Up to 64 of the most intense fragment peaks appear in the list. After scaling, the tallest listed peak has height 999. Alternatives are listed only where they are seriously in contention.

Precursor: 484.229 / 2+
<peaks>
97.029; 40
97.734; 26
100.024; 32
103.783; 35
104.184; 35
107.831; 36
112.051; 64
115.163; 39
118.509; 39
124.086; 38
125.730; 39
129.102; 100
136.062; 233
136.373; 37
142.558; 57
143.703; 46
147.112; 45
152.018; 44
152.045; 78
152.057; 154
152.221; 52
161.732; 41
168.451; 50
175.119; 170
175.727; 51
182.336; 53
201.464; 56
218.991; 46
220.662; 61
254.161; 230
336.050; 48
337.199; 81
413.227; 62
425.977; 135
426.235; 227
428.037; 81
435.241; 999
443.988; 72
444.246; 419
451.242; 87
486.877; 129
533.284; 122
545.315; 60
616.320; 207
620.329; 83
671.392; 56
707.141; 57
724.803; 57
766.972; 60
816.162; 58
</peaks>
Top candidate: RPT(ph)NPFR (prob. 98%)
Modified residues: phosphorylation on T3
Calculated mass: 966.4437 Da
Matched intensity: 37%
Order not shown by the fragments: R1-P2, N4-F6
Matched peaks: y1 at 175.119; b2 at 254.161; b3-98 at 337.199; parent-98^2 at 435.241; b4-98 at 451.242; y4 at 533.284; y5-98 at 616.320

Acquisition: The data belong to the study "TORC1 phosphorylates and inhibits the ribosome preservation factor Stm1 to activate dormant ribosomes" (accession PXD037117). The study covers Saccharomyces cerevisiae and Homo sapiens. Instrument used: Orbitrap Fusion Lumos.